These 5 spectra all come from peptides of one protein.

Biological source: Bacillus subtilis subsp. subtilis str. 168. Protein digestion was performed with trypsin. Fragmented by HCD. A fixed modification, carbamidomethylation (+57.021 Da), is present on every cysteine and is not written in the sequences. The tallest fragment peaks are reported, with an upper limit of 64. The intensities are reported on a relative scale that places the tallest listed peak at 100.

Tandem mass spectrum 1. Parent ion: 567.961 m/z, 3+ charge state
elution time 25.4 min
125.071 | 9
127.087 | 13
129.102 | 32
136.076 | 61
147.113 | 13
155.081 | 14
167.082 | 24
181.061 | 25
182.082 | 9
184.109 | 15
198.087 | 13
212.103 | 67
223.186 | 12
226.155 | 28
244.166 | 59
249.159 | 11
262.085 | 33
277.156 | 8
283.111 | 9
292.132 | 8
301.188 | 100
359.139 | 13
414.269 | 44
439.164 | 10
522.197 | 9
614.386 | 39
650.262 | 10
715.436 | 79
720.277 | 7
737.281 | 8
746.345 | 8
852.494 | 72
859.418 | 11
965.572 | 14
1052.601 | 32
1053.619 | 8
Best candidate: PNM[Oxidation]YQSLHTTVIGPK
Conf.: 99%
Matched peaks: 147.113 [y1]; 244.166 [y2]; 301.188 [y3]; 414.269 [y4]; 614.386 [y6]; 715.436 [y7]; 852.494 [y8]; 965.572 [y9]; 1052.601 [y10]; 212.103 [b2]; 359.139 [b3]; 522.197 [b4]; 650.262 [b5]; 129.102 [y1-H2O]; 226.155 [y2-H2O]; 184.109 [a2]; 127.087 [GP-CO internal]; 155.081 [GP internal]; 262.085 [NM[Oxidation] internal]; 292.132 [YQ internal]; 439.164 [M[Oxidation]YQ internal]; 136.076 [Y immonium]

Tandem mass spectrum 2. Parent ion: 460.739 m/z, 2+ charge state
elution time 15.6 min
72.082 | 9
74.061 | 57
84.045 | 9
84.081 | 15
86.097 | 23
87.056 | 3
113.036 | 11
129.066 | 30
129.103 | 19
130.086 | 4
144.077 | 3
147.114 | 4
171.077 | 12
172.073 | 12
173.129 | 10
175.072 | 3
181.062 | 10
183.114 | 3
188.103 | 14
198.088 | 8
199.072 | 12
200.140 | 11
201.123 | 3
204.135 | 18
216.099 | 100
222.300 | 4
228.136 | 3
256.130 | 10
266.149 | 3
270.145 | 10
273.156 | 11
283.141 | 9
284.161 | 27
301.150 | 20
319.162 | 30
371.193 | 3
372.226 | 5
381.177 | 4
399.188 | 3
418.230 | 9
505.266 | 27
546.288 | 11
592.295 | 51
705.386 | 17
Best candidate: TNISSVS[Formyl]GK
Conf.: 90%
Matched peaks: 147.114 [y1]; 204.135 [y2]; 319.162 [y3]; 418.230 [y4]; 505.266 [y5]; 592.295 [y6]; 705.386 [y7]; 216.099 [b2]; 129.103 [y1-H2O]; 130.086 [y1-NH3]; 301.150 [y3-H2O]; 198.088 [b2-H2O]; 199.072 [b2-NH3]; 399.188 [b4-NH3]; 74.061 [a1]; 188.103 [a2]; 173.129 [IS-CO internal]; 175.072 [SS internal]; 183.114 [IS-H2O internal]; 200.140 [NI-CO internal]; 201.123 [IS internal]; 228.136 [NI internal]; 72.082 [V immonium]; 84.081 [K-NH3 immonium]; 86.097 [L/I immonium]; 87.056 [N immonium]

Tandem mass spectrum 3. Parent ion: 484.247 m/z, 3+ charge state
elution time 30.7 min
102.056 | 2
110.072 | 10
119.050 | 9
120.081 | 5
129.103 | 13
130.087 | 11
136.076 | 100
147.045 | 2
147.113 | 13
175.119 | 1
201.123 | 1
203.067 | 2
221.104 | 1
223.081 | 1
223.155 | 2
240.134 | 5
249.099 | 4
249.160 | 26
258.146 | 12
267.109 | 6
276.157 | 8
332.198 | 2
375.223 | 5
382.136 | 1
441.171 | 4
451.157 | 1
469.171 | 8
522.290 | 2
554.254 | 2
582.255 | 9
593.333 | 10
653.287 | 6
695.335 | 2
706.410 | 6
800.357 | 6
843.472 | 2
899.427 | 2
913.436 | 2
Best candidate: YLSDEHIAFVEK
Conf.: 99%
Matched peaks: 147.113 [y1]; 276.157 [y2]; 375.223 [y3]; 522.290 [y4]; 593.333 [y5]; 706.410 [y6]; 843.472 [y7]; 129.103 [y1-H2O]; 130.087 [y1-NH3]; 258.146 [y2-H2O]; 249.160 [a2]; 201.123 [LS internal]; 203.067 [SD internal]; 249.099 [EH-H2O internal]; 267.109 [EH internal]; 332.198 [IAF internal]; 382.136 [DEH internal]; 469.171 [SDEH internal]; 102.056 [E immonium]; 110.072 [H immonium]; 120.081 [F immonium]; 136.076 [Y immonium]

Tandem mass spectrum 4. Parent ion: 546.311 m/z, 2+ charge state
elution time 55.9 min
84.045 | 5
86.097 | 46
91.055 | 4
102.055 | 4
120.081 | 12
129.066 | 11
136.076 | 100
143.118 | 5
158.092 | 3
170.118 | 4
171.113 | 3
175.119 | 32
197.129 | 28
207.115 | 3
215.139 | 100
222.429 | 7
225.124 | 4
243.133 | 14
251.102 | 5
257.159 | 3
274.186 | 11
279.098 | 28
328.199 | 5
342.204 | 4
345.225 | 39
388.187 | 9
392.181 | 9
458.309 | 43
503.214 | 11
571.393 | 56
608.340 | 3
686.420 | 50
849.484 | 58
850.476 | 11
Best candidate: EIYDLLAVR
Conf.: 99%
Matched peaks: 175.119 [y1]; 274.186 [y2]; 345.225 [y3]; 458.309 [y4]; 571.393 [y5]; 686.420 [y6]; 849.484 [y7]; 243.133 [b2]; 158.092 [y1-NH3]; 257.159 [y2-NH3]; 328.199 [y3-NH3]; 225.124 [b2-H2O]; 388.187 [b3-H2O]; 503.214 [b4-H2O]; 102.055 [a1]; 215.139 [a2]; 143.118 [AV-CO internal]; 171.113 [AV internal]; 251.102 [YD-CO internal]; 279.098 [YD internal]; 342.204 [DLL internal]; 392.181 [IYD internal]; 84.045 [E-H2O immonium]; 86.097 [L/I immonium]; 136.076 [Y immonium]

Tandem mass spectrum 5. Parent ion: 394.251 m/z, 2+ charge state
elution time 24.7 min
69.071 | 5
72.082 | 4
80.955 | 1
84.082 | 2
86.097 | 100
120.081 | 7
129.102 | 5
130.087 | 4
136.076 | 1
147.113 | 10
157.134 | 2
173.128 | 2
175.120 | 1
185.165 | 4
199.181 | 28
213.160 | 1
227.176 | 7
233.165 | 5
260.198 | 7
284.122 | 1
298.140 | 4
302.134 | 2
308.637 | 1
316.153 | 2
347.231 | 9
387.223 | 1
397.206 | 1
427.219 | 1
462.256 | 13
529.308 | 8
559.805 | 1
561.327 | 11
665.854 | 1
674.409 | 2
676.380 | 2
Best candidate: ILVN[Deamidated]SIK
Conf.: 99%
Matched peaks: 147.113 [y1]; 260.198 [y2]; 347.231 [y3]; 462.256 [y4]; 561.327 [y5]; 674.409 [y6]; 227.176 [b2]; 129.102 [y1-H2O]; 130.087 [y1-NH3]; 199.181 [a2]; 185.165 [LV-CO internal]; 213.160 [LV internal]; 298.140 [N[Deamidated]SI-H2O internal]; 302.134 [VN[Deamidated]S internal]; 316.153 [N[Deamidated]SI internal]; 72.082 [V immonium]; 84.082 [K-NH3 immonium]; 86.097 [L/I immonium]

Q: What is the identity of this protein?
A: GTP pyrophosphokinase (relA, O54408).

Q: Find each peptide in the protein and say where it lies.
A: YLSDEHIAFVEK (19-30), EIYDLLAVR (261-269), ILVNSIK (270-276), PNMYQSLHTTVIGPK (305-319), TNISSVSGK (684-692).

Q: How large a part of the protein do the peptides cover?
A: 7% coverage, from 52 of 734 residues.